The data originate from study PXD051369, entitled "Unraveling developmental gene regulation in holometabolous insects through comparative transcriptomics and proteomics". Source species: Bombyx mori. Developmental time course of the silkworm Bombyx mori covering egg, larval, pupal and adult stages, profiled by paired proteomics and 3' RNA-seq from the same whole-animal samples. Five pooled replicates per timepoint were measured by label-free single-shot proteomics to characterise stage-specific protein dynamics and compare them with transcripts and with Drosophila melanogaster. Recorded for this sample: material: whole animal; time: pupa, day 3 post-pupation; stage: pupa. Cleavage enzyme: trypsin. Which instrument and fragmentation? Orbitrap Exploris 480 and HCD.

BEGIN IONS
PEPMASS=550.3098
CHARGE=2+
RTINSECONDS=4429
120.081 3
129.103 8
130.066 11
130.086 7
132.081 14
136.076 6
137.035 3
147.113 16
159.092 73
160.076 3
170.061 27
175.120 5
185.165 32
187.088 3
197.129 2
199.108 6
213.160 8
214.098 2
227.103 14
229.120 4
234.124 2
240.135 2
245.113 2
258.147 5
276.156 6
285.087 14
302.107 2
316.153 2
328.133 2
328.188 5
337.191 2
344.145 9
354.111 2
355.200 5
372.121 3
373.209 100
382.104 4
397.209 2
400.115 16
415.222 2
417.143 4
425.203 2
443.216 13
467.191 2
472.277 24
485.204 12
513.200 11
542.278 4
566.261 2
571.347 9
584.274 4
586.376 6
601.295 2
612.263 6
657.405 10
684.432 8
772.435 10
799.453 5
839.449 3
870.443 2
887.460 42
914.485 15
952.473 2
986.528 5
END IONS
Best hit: LVDDALNLAR 99%
Precursor mass error: +1.6 ppm | Intensity explained: 22% | Cleavages seen: 6 of 9 | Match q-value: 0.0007 | Species: Bombyx mori | Neutral mass: 1098.605 Da | Order not shown by the fragments: L6-A9
Matched peaks: 175.120 [y(1)]; 185.165 [a(2)]; 213.160 [b(2)]; 328.188 [b(3)]; 415.222 [a(4)]; 425.203 [b(4)-H2O]; 443.216 [b(4)]; 586.376 [y(5)]; 657.405 [y(6)]; 772.435 [y(7)]; 870.443 [y(8)-NH3]; 887.460 [y(8)]; 986.528 [y(9)]